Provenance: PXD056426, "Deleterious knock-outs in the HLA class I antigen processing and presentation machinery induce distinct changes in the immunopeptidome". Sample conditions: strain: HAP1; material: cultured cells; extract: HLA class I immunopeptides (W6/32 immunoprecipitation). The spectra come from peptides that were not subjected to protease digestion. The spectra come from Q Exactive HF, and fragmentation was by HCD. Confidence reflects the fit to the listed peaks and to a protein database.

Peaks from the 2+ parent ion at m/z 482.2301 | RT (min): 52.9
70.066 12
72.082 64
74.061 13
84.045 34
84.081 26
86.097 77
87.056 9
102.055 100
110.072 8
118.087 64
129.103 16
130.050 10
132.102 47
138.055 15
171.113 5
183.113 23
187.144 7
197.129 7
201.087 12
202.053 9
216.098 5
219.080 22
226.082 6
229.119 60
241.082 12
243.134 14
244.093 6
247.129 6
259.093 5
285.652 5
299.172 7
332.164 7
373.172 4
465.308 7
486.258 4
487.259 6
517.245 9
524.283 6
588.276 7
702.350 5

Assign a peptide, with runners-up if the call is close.
AM(ox)LGQAEEV (confidence 0.99)

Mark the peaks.
Imm-E 102.055
Imm-L/I 86.097
y1 118.087
Imm-V 72.082
y2-H2O 229.119
Imm-E-H2O 84.045
b2 219.080
int(AE) 201.087
int(EE-H2O) 241.082
b5 517.245
b3 332.164
b6 588.276
int(LGQ) 299.172
y2 247.129
b6-CH4SO 524.283
int(EE) 259.093
int(LG) 171.113